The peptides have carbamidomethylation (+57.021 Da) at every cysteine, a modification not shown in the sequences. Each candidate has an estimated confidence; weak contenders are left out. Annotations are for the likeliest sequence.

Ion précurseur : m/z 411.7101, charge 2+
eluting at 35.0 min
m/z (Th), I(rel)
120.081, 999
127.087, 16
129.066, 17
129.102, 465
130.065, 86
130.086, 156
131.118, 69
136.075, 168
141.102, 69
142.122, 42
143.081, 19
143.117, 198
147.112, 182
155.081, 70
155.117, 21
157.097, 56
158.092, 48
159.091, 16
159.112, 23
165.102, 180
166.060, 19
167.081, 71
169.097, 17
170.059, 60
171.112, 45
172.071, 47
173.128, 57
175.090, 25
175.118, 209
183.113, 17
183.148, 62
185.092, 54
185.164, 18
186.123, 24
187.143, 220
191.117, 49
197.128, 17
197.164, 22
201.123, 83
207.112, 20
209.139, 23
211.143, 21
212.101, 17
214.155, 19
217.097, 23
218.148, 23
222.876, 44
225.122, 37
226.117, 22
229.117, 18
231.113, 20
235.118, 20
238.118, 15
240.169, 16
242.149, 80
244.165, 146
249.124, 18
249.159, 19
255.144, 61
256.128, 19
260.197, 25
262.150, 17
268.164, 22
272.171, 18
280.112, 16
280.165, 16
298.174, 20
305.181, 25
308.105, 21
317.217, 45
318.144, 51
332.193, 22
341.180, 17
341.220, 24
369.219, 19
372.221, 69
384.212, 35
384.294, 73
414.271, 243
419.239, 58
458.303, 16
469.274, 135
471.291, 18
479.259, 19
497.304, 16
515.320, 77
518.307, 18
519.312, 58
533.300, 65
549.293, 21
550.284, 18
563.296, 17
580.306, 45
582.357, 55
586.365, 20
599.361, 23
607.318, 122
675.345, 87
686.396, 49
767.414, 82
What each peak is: immonium F (120.081); y1-H2O+ (129.102); y1-NH3+ (130.086); y1+ (147.112); internal TPG-H2O (238.118); y5-H2O++ (249.159); internal TPG (256.128); y2+ (260.197); internal PGL (268.164); a2+ (280.112); b2+ (308.105); y3+ (317.217); y4+ (414.271); y5-H2O+ (497.304); y5+ (515.320); y6+ (675.345)
Best match: FCTPGLK (99%)
Precursor mass error: -6.0 ppm
Bonds covered: 6 of 6
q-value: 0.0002
Source protein: SKA complex subunit 3 (Ska3, Q8C263)
Location: 295-301
Stretches of unproven order: none

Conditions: Derived from Mus musculus. Sample conditions: material: male germ cells; fraction: fraction 4. Proteins were subjected to digestion with trypsin. These are HCD spectra acquired on Q Exactive HF.